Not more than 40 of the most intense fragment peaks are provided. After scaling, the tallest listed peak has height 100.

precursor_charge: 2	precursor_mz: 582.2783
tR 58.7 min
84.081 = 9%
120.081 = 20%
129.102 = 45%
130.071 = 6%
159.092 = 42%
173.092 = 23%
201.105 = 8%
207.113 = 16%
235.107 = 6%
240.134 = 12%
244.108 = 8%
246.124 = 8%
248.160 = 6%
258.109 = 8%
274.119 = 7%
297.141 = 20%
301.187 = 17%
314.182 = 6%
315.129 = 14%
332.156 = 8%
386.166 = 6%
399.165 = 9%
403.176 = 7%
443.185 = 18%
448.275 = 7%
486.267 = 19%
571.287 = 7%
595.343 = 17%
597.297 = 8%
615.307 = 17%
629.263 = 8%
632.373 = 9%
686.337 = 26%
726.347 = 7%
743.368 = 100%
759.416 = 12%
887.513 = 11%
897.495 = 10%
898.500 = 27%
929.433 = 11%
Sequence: FSWGAEGQKPG - 99%
Elemental formula: C53H74N14O16 | Precursor mass error: +1.1 ppm | Backbone bonds with an ion: 7 of 10 | Measured neutral mass: 1162.542 Da | Residues the ladder does not order: F1-S2, G7-Q8, P10-G11
Assignments:
84.081 imm. K-NH3
120.081 imm. F
159.092 imm. W
173.092 y2
207.113 a2
235.107 b2
244.108 internal-WG
246.124 internal-SW-CO
258.109 internal-GAE
274.119 internal-SW
301.187 y3
314.182 internal-GQK
315.129 internal-EGQ
386.166 internal-AEGQ
403.176 b3-H2O
486.267 y5
597.297 y6-H2O
615.307 y6
686.337 y7
726.347 y8-NH3
743.368 y8
929.433 y9

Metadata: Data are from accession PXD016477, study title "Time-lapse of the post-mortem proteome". The biological source of the sample is Mus musculus. Recorded for this sample: strain: CBB6F1; material: mandible (dentary); genotype: wild type; treatment: post-mortem at 21 °C; time: 24 h post-mortem. Enzyme used for proteolysis: trypsin. Mass spectrometer: Q Exactive.